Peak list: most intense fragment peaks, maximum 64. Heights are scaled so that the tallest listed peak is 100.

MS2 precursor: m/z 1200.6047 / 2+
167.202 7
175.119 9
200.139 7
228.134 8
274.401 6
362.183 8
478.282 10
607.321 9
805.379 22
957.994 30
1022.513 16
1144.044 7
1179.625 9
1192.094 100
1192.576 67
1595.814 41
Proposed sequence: NLEEYRPALFVANFEEVFGR [0.90]
Modifications: none | Calculated mass: 2399.1910 Da | Share of listed intensity explained: 73% | Bond coverage: 7 of 19 | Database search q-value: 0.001 | Measured neutral mass: 2399.195 Da
What each peak is: 175.119 -> y1, 200.139 -> a2, 228.134 -> b2, 362.183 -> y3-NH3, 478.282 -> y4, 607.321 -> y5, 805.379 -> b6, 957.994 -> y16(2+), 1022.513 -> y17(2+), 1192.094 -> precursor-NH3(2+), 1595.814 -> y14

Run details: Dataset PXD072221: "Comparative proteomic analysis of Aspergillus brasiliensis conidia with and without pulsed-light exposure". Sample from Aspergillus brasiliensis CBS 101740. Sample conditions: strain: CBS 101740; material: conidia; treatment: untreated control; dose: 0 J/cm2. The digestion used trypsin. Instrument for these spectra: Q Exactive HF.